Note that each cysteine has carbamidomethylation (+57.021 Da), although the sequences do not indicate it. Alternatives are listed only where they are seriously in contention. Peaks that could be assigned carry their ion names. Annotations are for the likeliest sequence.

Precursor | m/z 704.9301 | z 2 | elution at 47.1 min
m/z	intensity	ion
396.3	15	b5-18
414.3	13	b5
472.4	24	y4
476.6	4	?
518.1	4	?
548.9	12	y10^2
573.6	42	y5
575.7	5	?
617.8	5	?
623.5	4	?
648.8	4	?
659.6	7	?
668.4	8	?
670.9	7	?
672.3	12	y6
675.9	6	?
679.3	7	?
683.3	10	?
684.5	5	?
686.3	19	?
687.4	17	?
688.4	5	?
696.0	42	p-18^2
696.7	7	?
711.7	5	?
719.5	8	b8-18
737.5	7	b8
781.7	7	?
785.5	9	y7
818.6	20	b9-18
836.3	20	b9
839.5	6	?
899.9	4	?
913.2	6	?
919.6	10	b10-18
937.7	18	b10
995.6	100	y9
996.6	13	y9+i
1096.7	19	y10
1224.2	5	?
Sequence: ALGATPILVTPLSR (prob. 90%)
Mods: none; Explained intensity: 71%; Stretches of unproven order: A1-A4, P6-I7, P11-R14

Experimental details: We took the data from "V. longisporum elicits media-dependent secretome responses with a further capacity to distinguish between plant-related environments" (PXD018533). Organism: Verticillium longisporum. Experimental condition: strain: Vl43; material: culture supernatant (exoproteome); medium: simulated xylem medium; time: 4 days in test medium after 4 days pre-culture. Enzyme used for proteolysis: trypsin. Fragmentation was carried out by CID, with LTQ Orbitrap Velos as the instrument. Low-resolution MS/MS; allow 0.5 m/z on fragment masses.